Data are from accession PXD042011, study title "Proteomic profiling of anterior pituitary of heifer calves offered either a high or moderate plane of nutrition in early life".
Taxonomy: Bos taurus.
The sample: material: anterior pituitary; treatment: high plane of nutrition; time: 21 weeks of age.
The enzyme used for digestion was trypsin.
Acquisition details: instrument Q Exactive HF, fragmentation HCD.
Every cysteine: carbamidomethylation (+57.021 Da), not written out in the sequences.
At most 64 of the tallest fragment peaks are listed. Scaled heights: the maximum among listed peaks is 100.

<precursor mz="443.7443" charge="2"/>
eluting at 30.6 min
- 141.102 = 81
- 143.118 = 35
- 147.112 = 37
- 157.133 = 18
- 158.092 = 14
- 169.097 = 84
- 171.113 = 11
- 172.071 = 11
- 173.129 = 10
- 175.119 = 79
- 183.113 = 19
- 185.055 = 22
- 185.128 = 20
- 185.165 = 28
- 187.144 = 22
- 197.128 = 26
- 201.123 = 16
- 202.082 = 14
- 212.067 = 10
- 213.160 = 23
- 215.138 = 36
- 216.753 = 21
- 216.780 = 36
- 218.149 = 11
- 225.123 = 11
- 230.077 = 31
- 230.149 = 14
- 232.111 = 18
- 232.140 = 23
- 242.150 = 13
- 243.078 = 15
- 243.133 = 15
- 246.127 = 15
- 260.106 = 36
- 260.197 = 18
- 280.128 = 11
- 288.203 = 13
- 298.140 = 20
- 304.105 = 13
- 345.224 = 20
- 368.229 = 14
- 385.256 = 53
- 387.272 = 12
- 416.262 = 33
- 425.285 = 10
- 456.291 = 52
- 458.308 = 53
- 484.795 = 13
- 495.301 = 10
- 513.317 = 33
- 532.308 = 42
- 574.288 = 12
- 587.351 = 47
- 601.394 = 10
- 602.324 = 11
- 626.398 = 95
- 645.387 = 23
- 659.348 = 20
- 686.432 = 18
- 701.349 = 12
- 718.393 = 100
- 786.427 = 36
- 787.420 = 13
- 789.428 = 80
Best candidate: PAMEAVIR
Chance of being right: 99%
Other contenders: none
Formula: C38H67N11O11S | Cleavages seen: 7 of 7 | Protein match: Protein Niban 2 (NIBAN2, A0AAA9RW37) | Position in protein: 439-446 | Observed mass: 885.474 Da | Stretches of unproven order: none
Fragment matches: 141.102: a2, 158.092: y1-NH3, 169.097: b2, 175.119: y1, 288.203: y2, 387.272: y3, 458.308: y4, 587.351: y5, 718.393: y6, 789.428: y7